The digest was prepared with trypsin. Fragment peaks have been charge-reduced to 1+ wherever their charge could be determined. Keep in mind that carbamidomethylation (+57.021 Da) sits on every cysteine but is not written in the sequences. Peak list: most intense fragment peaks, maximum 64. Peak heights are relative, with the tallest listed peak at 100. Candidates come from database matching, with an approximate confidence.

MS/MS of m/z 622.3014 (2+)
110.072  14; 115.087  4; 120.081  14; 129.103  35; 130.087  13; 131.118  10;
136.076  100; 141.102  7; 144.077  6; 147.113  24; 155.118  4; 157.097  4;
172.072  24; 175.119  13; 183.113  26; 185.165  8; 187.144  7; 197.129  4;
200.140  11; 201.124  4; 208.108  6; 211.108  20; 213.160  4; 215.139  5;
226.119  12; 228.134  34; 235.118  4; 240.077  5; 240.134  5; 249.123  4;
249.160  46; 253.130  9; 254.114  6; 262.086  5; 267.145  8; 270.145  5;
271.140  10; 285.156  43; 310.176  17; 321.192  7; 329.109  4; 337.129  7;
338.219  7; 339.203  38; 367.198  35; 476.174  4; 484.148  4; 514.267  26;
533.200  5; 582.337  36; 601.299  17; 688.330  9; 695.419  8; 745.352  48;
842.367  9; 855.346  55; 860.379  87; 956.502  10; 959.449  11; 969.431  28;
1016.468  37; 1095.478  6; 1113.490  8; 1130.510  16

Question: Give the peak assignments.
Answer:
ion	m/z
y1 +K	147.113
y2 +Y	310.176
y3 +G	367.198
y4 +F	514.267
y5 +S	601.299
y6 +S	688.330
y7 +G	745.352
y8 +D	860.379
y9 +V	959.449
y10 +G	1016.468
y11 +N	1130.510
b2 +IN	228.134
b3 +G	285.156
y1-H2O	129.103
y1-NH3	130.087
y8-H2O	842.367
y11-NH3	1113.490
b2-NH3	211.108
b3-H2O	267.145
a2	200.140
int NG-CO	144.077
int GV	157.097
int NG	172.072
int NGV	271.140
F immonium	120.081
Y immonium	136.076

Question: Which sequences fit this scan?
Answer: INGVDGSSFGYK - 0.99

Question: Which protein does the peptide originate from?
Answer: long-chain-fatty-acid--CoA ligase (LOC118276331, A0A9R0DWJ4, Spodoptera frugiperda), residues 393 to 404.

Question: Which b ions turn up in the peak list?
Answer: b2 and b3.

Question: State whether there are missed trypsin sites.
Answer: Count: 0.